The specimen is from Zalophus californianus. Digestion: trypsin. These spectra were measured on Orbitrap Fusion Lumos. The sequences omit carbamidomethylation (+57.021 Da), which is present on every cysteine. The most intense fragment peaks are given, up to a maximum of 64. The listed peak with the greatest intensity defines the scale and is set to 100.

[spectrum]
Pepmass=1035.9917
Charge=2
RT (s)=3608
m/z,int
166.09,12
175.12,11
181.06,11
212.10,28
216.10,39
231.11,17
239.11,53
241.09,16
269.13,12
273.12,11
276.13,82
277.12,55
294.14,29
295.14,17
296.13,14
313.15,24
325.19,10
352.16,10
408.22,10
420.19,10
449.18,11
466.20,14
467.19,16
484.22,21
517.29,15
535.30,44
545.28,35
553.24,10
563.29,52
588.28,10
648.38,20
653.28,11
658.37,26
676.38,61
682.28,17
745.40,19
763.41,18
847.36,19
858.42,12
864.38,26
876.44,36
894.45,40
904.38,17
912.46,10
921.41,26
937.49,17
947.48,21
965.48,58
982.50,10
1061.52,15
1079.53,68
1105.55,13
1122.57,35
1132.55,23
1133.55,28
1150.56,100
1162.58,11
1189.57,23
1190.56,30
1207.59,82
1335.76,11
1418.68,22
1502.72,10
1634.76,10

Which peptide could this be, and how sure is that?
HTGPGILSMANAGPNTNGSQF
Conf.: near certain

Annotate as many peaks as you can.
1150.56,b12
1207.59,b13
276.13,y2-H2O
1079.53,b11
676.38,b7
965.48,b10
277.12,y2-NH3
239.11,b2
563.29,b6
535.30,a6
894.45,b9
216.10,int NT
876.44,b9-H2O
1122.57,a12
545.28,b6-H2O
1190.56,b13-NH3
294.14,y2
212.10,int PN
1133.55,b12-NH3
864.38,y8
658.37,b7-H2O
921.41,y9
313.15,int PNT
1132.55,b12-H2O
1189.57,b13-H2O
1418.68,b15
947.48,b10-H2O
484.22,int PNTNG
648.38,a7
847.36,y8-NH3
745.40,b8-H2O
763.41,b8
295.14,int PNT-H2O
937.49,a10
904.38,y9-NH3
1061.52,b11-H2O
296.13,b3
269.13,int GPN
166.09,y1
653.28,y6
273.12,int TNG
420.19,y4-H2O
1502.72,b16-NH3
325.19,int GPGI

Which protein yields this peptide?
Peptidyl-prolyl cis-trans isomerase (LOC113909732, A0A6P9FDA7), residues 109 to 129 (not unique: other genes encoding it, 2).

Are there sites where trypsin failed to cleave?
The peptide contains none.